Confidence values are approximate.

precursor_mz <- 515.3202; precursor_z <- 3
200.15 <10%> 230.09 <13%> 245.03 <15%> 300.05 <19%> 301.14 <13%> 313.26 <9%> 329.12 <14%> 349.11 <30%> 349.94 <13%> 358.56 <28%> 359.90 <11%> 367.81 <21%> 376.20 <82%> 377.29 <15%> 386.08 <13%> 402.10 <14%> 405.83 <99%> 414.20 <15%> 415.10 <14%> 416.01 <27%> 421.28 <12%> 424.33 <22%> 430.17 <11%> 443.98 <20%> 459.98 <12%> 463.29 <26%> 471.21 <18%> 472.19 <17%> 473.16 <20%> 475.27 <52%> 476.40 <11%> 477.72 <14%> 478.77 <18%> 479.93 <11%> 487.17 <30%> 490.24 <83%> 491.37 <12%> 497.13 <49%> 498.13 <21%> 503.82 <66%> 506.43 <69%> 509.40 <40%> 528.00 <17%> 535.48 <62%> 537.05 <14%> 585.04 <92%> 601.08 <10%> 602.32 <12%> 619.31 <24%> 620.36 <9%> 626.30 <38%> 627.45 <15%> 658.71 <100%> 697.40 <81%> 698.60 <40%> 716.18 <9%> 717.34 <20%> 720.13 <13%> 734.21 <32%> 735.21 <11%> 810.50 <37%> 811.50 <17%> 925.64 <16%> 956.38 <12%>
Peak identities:
405.83 b6++
585.04 b9++
490.24 y2
376.20 y1
697.40 b5
698.60 b5 isotope
509.40 precursor-H2O+++
626.30 b4
810.50 b6
734.21 y4
349.11 b5++
463.29 b7++
619.31 y3
424.33 y5++
367.81 y4++
717.34 y4-NH3
528.00 b8++
811.50 b6 isotope
377.29 y1 isotope
627.45 b4 isotope
459.98 y6++
491.37 y2 isotope
735.21 y4 isotope
620.36 y3 isotope
Candidate: [+229.1629]-GLLIALDENK[+229.1629]
Assignment confidence: 0.99
Modified residues: a TMT 6/10/11-plex tag on the N-terminus and a TMT 6/10/11-plex tag on K10
Explained intensity: 49%
Cleavages seen: 6 of 9
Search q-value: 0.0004
From protein: Sucrase-isomaltase, intestinal (Mgam, A0A571BF69)
Position in protein: 2604-2613

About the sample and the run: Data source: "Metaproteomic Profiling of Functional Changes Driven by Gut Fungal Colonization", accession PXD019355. The sample derives from Mus musculus. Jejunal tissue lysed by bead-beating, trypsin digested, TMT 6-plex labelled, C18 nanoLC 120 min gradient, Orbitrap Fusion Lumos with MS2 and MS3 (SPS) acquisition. Sample details: material: jejunal tissue. Cleaved with trypsin. Instrument: Orbitrap Fusion Lumos (fragmentation by CID). Fragments were measured at unit resolution, so match them within 0.5 m/z.